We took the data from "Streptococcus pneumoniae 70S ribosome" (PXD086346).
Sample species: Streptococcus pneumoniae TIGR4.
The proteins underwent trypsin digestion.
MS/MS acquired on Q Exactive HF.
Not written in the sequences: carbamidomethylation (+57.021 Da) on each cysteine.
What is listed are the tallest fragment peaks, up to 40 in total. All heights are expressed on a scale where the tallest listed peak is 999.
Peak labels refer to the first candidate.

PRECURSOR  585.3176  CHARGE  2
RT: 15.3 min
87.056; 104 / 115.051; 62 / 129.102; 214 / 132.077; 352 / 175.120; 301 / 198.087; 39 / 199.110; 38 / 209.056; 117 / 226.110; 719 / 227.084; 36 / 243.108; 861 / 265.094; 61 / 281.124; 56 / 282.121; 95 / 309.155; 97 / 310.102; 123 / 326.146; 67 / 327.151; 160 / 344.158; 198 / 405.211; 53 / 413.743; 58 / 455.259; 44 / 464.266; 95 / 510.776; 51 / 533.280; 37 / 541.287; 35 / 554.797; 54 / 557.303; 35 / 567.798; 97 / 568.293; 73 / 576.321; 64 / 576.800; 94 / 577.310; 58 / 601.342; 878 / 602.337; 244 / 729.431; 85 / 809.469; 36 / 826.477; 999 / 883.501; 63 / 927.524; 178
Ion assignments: a1 = 87.056, y1 = 175.120, int. TP = 199.110, b2 = 243.108, b3-18 = 326.146, b3 = 344.158, y3 = 405.211, y7^2 = 413.743, y8-18^2 = 455.259, y8^2 = 464.266, precursor-18^2 = 576.321, precursor-17^2 = 576.800, y5 = 601.342, y6 = 729.431, y7 = 826.477, y8 = 927.524
Sequence: NQTPKPVTER (99%)
Chemical formula: C49H84N16O17
Intensity explained: 59%
Backbone bonds with an ion: 6 of 9
Protein: Translation initiation factor IF-2 (infB, Q97S57)
Protein's organism: Streptococcus pneumoniae
Precursor neutral mass: 1168.621 Da